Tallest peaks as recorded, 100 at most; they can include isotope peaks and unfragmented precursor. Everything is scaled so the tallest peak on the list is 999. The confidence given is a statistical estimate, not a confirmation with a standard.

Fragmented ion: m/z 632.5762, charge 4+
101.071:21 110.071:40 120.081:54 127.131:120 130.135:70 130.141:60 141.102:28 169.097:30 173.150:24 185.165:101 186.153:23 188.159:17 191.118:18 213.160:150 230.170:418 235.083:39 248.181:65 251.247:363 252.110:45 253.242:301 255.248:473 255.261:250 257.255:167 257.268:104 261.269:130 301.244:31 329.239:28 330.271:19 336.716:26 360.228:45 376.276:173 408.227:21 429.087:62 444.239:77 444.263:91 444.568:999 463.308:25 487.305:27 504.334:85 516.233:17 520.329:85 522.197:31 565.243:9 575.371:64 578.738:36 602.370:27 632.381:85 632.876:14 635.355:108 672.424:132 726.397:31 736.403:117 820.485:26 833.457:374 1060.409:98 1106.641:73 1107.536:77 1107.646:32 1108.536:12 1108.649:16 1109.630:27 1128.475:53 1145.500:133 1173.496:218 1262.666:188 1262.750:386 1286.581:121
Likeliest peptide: (tmt)-NHDC(cam)SC(cam)GLIVNLDQPAQK(tmt) 90%
Calculated mass: 2526.2725 Da
Matched intensity: 25%
Bond coverage: 7 of 17
Source protein: Fatty-acid amide hydrolase 1 (A0A3Q2CBK4)
Measured neutral mass: 2526.276 Da
Stretches of unproven order: N1-G7, V10-Q14
Peaks accounted for:
- 101.07: imm. Q
- 110.07: imm. H
- 127.13: reporter ion
- 130.14: reporter ion
- 130.14: reporter ion
- 230.17: cleaved tag
- 336.72: y4^2
- 376.28: y1
- 487.31: y2-17
- 504.33: y2
- 522.20: b7-17^2
- 575.37: y3
- 578.74: b8-17^2
- 672.42: y4
- 1060.41: b7
- 1145.50: a8
- 1173.50: b8
- 1286.58: b9

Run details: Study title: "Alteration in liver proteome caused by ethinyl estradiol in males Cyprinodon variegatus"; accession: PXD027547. Organism: Cyprinodon variegatus. Experimental condition: run type: fraction series; material: liver; sex: male; TMT mix: 5 ethinyl estradiol 100 ng/L pools and 5 solvent control (DMSO) pools; time: 7 days exposure. Digestion: trypsin. What were the spectra measured on? LTQ Orbitrap Elite.